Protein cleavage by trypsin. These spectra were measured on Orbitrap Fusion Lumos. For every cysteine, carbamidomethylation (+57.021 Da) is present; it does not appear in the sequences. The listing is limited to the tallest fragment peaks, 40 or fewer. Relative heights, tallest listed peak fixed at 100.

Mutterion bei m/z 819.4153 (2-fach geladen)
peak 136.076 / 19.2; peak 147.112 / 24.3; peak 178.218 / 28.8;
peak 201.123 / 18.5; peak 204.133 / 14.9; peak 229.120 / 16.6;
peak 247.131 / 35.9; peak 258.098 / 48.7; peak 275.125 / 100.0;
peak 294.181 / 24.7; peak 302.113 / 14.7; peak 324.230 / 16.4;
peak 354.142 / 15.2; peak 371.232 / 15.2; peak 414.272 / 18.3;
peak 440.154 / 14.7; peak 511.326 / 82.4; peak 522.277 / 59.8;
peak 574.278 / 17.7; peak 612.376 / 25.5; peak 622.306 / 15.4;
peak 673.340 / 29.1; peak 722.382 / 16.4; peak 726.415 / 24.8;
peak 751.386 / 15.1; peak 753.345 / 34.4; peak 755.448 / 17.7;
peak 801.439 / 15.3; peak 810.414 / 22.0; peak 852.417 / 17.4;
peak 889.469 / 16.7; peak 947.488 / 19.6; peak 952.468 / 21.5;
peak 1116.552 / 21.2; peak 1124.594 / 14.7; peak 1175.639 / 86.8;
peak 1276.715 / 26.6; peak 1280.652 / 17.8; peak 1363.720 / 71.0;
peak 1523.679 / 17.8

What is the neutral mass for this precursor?
The expression (m/z − 1.00728) × 2 evaluates to 1636.816 Da.

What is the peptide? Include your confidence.
HHSTPLIVCAPMFK, confident, 99%

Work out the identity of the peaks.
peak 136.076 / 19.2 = ?; peak 147.112 / 24.3 = y1; peak 178.218 / 28.8 = ?;
peak 201.123 / 18.5 = ?; peak 204.133 / 14.9 = ?; peak 229.120 / 16.6 = ?;
peak 247.131 / 35.9 = a2; peak 258.098 / 48.7 = ?; peak 275.125 / 100.0 = b2;
peak 294.181 / 24.7 = y2; peak 302.113 / 14.7 = ?; peak 324.230 / 16.4 = int(PLI);
peak 354.142 / 15.2 = ?; peak 371.232 / 15.2 = ?; peak 414.272 / 18.3 = ?;
peak 440.154 / 14.7 = ?; peak 511.326 / 82.4 = ?; peak 522.277 / 59.8 = y4;
peak 574.278 / 17.7 = ?; peak 612.376 / 25.5 = ?; peak 622.306 / 15.4 = ?;
peak 673.340 / 29.1 = b6; peak 722.382 / 16.4 = ?; peak 726.415 / 24.8 = ?;
peak 751.386 / 15.1 = ?; peak 753.345 / 34.4 = y6; peak 755.448 / 17.7 = ?;
peak 801.439 / 15.3 = ?; peak 810.414 / 22.0 = parent-H2O++; peak 852.417 / 17.4 = y7;
peak 889.469 / 16.7 = ?; peak 947.488 / 19.6 = ?; peak 952.468 / 21.5 = ?;
peak 1116.552 / 21.2 = b10; peak 1124.594 / 14.7 = ?; peak 1175.639 / 86.8 = y10;
peak 1276.715 / 26.6 = ?; peak 1280.652 / 17.8 = ?; peak 1363.720 / 71.0 = y12;
peak 1523.679 / 17.8 = ?

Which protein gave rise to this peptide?
Translation initiation factor eIF2B subunit beta (EIF2B2, P49770), residues 260 to 273.